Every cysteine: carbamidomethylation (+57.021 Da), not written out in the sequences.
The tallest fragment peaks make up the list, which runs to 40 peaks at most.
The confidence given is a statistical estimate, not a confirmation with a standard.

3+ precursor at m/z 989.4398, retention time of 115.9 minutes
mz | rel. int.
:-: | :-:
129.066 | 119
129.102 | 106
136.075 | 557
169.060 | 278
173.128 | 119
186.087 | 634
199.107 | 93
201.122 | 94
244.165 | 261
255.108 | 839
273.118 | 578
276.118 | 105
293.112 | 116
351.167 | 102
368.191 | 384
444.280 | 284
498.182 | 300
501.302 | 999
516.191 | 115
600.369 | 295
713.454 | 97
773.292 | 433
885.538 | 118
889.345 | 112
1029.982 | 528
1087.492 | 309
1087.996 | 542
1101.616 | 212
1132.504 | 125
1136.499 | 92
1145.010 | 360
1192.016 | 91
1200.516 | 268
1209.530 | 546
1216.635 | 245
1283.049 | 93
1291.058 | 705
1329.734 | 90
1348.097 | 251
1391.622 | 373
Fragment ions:
int. AG: 129.066
y1-H2O+: 129.102
Imm-Y: 136.075
b2-NH3+: 169.060
int. SL-CO: 173.128
b2+: 186.087
int. SL: 201.122
b3-H2O+: 255.108
b3+: 273.118
int. YE: 293.112
b4-H2O+: 368.191
y4+: 444.280
y5+: 501.302
y6+: 600.369
y7+: 713.454
y9+: 885.538
y20++: 1029.982
y21++: 1087.492
y21++ 13C: 1087.996
y11+: 1101.616
y22-NH3++: 1136.499
y22++: 1145.010
y23-H2O++: 1200.516
y23++: 1209.530
y12+: 1216.635
y24++: 1291.058
y13+: 1329.734
Peptide call: GQSLYEDN(deam)GCAGCHSIDTDATLVGPSLK, high
PTMs: deamidation on N8
Calculated mass: 2965.3070 Da

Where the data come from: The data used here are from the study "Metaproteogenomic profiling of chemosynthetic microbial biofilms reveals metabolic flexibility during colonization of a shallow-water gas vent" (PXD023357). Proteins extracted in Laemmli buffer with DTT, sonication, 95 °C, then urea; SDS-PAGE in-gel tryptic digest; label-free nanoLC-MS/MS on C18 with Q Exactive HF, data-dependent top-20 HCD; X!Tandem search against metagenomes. Digestion: trypsin.